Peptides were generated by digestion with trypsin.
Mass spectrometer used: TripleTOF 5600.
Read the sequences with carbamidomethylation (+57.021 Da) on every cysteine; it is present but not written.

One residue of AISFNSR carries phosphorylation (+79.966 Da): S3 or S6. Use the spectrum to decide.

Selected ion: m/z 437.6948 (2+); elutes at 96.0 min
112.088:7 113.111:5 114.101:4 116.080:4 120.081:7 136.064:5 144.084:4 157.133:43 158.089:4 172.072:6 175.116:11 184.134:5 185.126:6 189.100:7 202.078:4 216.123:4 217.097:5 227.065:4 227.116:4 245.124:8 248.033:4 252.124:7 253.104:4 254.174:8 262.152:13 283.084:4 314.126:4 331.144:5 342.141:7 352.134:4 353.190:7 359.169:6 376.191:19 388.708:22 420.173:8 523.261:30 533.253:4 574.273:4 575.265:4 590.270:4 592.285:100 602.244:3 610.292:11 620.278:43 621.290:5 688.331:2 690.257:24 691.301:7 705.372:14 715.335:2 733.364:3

Result: site S3, AIS(ph)FNSR. Ion evidence (y2 at 262.152, y3 at 376.191 and y4 at 523.261) fits S3, not S6.

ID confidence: 0.99
Assignments:
175.116,y1
262.152,y2
376.191,y3
523.261,y4
690.257,y5
185.126,b2
352.134,b3
158.089,y1-17
245.124,y2-17
359.169,y3-17
592.285,y5-98
705.372,y6-98
353.190,y6-98^2+
157.133,a2
388.708,precursor-98^2+
112.088,imm R-17
120.081,imm F